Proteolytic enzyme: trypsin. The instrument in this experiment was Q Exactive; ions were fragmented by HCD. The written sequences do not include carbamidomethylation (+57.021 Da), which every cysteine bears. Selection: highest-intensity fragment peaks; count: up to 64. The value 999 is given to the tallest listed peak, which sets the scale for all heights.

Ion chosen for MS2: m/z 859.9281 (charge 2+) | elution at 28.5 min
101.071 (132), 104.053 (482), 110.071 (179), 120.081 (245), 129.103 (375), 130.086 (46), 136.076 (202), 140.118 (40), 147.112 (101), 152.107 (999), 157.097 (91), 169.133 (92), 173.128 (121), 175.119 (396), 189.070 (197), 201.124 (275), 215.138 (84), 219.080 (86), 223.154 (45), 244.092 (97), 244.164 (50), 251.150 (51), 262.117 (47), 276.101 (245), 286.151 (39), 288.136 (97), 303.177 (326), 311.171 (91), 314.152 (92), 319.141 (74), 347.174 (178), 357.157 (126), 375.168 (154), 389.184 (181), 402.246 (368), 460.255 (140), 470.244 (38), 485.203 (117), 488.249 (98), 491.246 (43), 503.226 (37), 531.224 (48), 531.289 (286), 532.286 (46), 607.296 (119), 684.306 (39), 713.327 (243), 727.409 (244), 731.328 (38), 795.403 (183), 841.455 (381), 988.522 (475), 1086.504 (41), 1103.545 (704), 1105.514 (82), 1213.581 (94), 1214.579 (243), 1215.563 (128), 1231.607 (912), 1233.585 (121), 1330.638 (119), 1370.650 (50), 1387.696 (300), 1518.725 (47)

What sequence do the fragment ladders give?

Neutral precursor mass: 1717.842 Da, from m/z 859.9281 at charge 2+.

y series, read from the C-terminus, beginning at water plus a proton (19.018):
y1 175.119: +156.101 = R
y2 303.177: +128.058 = Q
y3 402.246: +99.069 = V
y4 531.289: +129.043 = E
y? 727.409: +196.120 = a mass that would fit P + V
y? 841.455: +114.046 = N
y? 988.522: +147.067 = F
y? 1103.545: +115.023 = D
y? 1231.607: +128.062 = Q
y? 1387.696: +156.089 = a mass that would fit R, or G + V
y? 1518.725: +131.029 = M
Step from the last y ion to MH+: 200.12 = a mass that would fit L/I + S, or T + V

b ions: N-terminus first, starting mass one proton (1.007):
b2 201.124: +200.117 = a mass that would fit L/I + S, or T + V
b4 389.184: +188.060 = a mass that would fit G + M, or S + T
b5 488.249: +99.065 = V
b7 731.328: +243.079 = a mass that would fit D + Q, or E + N

Between the cleavages of b 389.184 and y 1387.696, by the precursor mass: 57.02 = G

The steps fix [gap 200.117]MGVQDFN[gap 196.120]EVQR, where a mass stands for residues that they leave open.

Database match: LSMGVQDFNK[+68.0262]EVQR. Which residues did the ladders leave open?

LS accounts for the 200.117 gap (calc. 200.116).
K[+68.0262] accounts for the 196.120 gap (calc. 196.121).
Peptide mass: 1717.846 Da (calculated).

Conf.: 99%
Annotated peaks: 101.071 imm. Q, 104.053 imm. M, 120.081 imm. F, 129.103 int GV-CO, 157.097 int GV, 173.128 a2, 175.119 y1, 189.070 int MG, 201.124 b2, 219.080 int SM, 244.092 int QD, 262.117 int FN, 276.101 int SMG, 286.151 y2-NH3, 288.136 int MGV, 303.177 y2, 311.171 int NK[+68.0262], 314.152 b3-H2O, 375.168 int SMGV, 389.184 b4, 402.246 y3, 470.244 b5-H2O, 488.249 b5, 531.289 y4, 607.296 y9-H2O^2+, 713.327 b7-H2O, 727.409 y5, 731.328 b7, 841.455 y6, 988.522 y7, 1103.545 y8, 1213.581 y9-H2O, 1214.579 y9-NH3, 1231.607 y9, 1387.696 y11, 1518.725 y12